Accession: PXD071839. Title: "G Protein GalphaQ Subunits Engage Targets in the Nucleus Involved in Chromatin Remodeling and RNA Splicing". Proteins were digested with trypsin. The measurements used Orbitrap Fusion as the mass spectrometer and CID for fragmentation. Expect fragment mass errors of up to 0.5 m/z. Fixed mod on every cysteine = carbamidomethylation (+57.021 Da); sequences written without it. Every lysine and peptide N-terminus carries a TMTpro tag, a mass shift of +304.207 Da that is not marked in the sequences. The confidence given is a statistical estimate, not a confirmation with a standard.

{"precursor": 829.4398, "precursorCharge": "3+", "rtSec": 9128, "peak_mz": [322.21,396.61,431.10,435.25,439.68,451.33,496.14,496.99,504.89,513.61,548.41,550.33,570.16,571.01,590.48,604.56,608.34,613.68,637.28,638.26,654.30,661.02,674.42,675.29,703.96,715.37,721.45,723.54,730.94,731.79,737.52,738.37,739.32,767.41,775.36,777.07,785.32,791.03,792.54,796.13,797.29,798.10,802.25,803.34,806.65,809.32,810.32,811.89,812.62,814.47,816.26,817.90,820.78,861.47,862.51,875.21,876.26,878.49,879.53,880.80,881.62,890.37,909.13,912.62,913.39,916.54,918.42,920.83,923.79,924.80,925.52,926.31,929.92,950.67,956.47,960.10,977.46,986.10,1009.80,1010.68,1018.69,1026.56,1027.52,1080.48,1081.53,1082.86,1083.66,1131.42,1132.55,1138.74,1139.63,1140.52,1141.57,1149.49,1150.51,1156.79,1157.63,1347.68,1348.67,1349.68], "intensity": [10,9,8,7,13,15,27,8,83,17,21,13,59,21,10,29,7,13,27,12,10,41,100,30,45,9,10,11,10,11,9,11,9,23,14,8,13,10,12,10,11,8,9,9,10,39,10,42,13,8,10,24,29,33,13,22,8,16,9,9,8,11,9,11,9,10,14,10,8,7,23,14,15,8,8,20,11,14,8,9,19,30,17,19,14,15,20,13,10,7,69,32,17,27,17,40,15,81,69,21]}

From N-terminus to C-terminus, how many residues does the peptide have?
Length: 20 residues.

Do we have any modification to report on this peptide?
No reportable modification.

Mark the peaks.
322.21: y2
435.25: y3
550.33: y4
590.48: y10 2+
608.34: b3
637.28: y5
638.26: y5 iso1
654.30: b10 2+
674.42: y12 2+
703.96: b11 2+
721.45: b4
730.94: y13 2+
738.37: y6
792.54: b5
809.32: b13-H2O 2+
861.47: b6-H2O
862.51: b6-H2O iso1
925.52: b15 2+
1026.56: b7 or b17 2+
1080.48: y9
1081.53: y9 iso1
1139.63: b8
1140.52: b8 iso1
1156.79: b19 2+
1347.68: y12
1348.67: y12 iso1

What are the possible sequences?
DTSLASFIPAVNDLTSDLFR
Confidence: high, 99%

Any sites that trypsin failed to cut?
None present.

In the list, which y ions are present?
y2, y3, y4, y5, y6, y9, y10, y12 and y13.

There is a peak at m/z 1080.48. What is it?
It is y9 at m/z 1080.48: the last 9 residues (NDLTSDLFR), charge 1+.